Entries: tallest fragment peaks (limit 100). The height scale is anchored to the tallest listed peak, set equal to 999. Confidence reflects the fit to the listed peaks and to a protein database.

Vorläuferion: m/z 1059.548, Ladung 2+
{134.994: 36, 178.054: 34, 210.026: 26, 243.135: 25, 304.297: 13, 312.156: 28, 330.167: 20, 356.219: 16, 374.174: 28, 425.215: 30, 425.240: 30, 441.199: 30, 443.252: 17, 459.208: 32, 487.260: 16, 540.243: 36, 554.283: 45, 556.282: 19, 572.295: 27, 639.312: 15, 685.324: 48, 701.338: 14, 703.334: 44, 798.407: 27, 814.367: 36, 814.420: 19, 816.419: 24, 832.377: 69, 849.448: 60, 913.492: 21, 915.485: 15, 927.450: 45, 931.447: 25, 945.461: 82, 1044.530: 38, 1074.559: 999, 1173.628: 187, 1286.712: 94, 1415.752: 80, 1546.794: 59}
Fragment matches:
y3 +SYR 425.22
y4 +D 540.24
y5 +V 639.31
y7 +PL 849.45
y9 +PQ 1074.56
y10 +V 1173.63
y11 +L 1286.71
y12 +E 1415.75
y13 +M 1546.79
b3 +ESL 330.17
b4 +E 459.21
b5 +L 572.30
b6 +M 703.33
b7 +E 832.38
b8 +L 945.46
b9 +V 1044.53
b3-H2O 312.16
b4-H2O 441.20
b5-H2O 554.28
b6-H2O 685.32
b7-H2O 814.37
b8-H2O 927.45
int LE 243.14
int LEL 356.22
int ELM 374.17
int PLVD 425.24
int SLEL 443.25
int LELM 487.26
Interpretation: ESLELMELVPQPLVDSYR (very high)
Modifications: none | Elemental formula: C94H152N22O31S | Calculated mass: 2117.0715 Da | Matched intensity: 89% | Backbone bonds with an ion: 11 of 17 | Source protein: Tumor protein p73 (TP73, O15350) | Protein positions: 373-390 | Precursor neutral mass: 2117.081 Da

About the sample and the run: The sample is from Homo sapiens. Experimental condition: strain: U2OS; material: cells; method: Q Exactive HF; fraction: F4. The protease used was trypsin. MS/MS fragmentation: HCD.